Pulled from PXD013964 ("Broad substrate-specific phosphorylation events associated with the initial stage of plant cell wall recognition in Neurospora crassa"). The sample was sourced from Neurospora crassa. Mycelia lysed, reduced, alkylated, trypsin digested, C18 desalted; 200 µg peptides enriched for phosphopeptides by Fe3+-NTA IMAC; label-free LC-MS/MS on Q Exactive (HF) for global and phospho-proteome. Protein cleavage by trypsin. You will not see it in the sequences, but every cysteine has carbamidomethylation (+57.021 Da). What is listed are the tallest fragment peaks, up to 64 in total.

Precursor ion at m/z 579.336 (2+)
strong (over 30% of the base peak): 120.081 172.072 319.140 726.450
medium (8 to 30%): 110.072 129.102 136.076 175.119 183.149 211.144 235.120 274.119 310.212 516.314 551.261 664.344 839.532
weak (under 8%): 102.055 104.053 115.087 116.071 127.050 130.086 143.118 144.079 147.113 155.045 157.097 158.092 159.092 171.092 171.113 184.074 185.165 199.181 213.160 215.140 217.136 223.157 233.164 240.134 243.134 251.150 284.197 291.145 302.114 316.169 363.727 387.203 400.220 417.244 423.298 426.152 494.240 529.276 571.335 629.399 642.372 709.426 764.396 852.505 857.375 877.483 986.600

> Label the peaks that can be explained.
Imm-E = 102.055; Imm-F = 120.081; a2 = 144.079; b2-NH3 = 155.045; y1-NH3 = 158.092; b2 = 172.072; y1 = 175.119; internal LP-CO = 183.149; internal IV-CO = 185.165; internal LP = 211.144; internal IV = 213.160; internal IE-CO = 215.140; internal IE = 243.134; a3 = 291.145; b3-NH3 = 302.114; internal PIV = 310.212; b3 = 319.140; y6^2+ = 363.727; y3-NH3 = 400.220; y3 = 417.244; internal LPIV = 423.298; y4 = 516.314; b5 = 529.276; y5 = 629.399; y6-NH3 = 709.426; y6 = 726.450; y7 = 839.532; y8 = 986.600

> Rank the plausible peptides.
GNFLPIVIER
How sure: very strong, 99%

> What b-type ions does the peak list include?
b2, b3 and b5.

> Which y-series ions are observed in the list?
y1, y3, y4, y5, y6, y7 and y8.